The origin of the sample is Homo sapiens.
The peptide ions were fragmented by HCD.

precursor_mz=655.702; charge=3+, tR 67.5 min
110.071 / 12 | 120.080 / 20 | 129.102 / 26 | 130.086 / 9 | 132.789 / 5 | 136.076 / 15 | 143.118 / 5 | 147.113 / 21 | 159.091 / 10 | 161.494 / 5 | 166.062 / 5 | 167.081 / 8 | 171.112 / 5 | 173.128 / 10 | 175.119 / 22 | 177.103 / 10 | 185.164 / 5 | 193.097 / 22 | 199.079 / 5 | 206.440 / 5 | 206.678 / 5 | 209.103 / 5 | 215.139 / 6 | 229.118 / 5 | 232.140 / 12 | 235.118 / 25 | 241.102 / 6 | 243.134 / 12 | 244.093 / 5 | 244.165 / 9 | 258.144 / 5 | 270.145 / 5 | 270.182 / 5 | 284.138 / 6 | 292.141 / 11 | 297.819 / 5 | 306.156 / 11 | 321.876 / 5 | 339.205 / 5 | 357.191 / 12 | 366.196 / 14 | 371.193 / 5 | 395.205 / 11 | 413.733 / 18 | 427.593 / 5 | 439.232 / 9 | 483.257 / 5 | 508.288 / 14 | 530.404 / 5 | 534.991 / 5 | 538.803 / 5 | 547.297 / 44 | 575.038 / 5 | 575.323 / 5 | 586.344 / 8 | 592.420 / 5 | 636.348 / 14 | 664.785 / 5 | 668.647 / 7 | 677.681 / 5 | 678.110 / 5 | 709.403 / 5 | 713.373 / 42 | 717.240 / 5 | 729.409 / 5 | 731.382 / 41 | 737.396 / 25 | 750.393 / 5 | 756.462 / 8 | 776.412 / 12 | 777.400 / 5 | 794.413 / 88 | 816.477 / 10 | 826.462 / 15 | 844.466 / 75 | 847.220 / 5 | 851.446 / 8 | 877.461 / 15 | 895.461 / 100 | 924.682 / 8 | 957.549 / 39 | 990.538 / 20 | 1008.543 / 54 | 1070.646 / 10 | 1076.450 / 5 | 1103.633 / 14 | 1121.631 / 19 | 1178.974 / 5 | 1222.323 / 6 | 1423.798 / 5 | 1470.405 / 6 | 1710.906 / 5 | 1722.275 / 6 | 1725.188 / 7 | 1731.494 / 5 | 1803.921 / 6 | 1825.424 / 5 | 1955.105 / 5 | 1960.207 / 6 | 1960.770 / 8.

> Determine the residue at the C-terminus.
Arginine [R].

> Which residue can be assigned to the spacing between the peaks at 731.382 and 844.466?
The peaks are 113.084 apart, matching leucine or isoleucine (L/I) with residue mass 113.084.

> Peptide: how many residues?
It has 19 residues.

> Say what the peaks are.
175.119 [y1 +R] | 232.140 [y2 +G] | 395.205 [y3 +Y] | 508.288 [y4 +L] | 636.348 [y5 +Q] | 737.396 [y6 +T] | 794.413 [y7 +G] | 895.461 [y8 +T] | 1008.543 [y9 +L] | 1121.631 [y10 +L] | 235.118 [b2 +PH] | 306.156 [b3 +A] | 547.297 [b6 +LGA] | 731.382 [b8 +PS] | 366.196 [b8²⁺] | 844.466 [b9 +L] | 957.549 [b10 +L] | 586.344 [b12²⁺ +LT] | 729.409 [b15²⁺ +GTQ] | 776.412 [y7-H2O] | 439.232 [y8-H2O²⁺] | 990.538 [y9-H2O] | 713.373 [b8-H2O] | 357.191 [b8-H2O²⁺] | 826.462 [b9-H2O] | 413.733 [b9-H2O²⁺] | 816.477 [a9] | 143.118 [internal LG-CO] | 171.112 [internal LG] | 209.103 [internal HA] | 215.139 [internal LT] | 339.205 [internal LGAP] | 110.071 [Imm-H] | 136.076 [Imm-Y]

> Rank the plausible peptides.
1. PHALGAPSLLLTGTQLYGR [near certain]

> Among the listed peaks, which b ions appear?
b2, b3, b6, b8, b9, b10, b12 and b15.

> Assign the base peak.
m/z 895.461 is identified as y8, representing the last 8 residues (TGTQLYGR), charge 1+.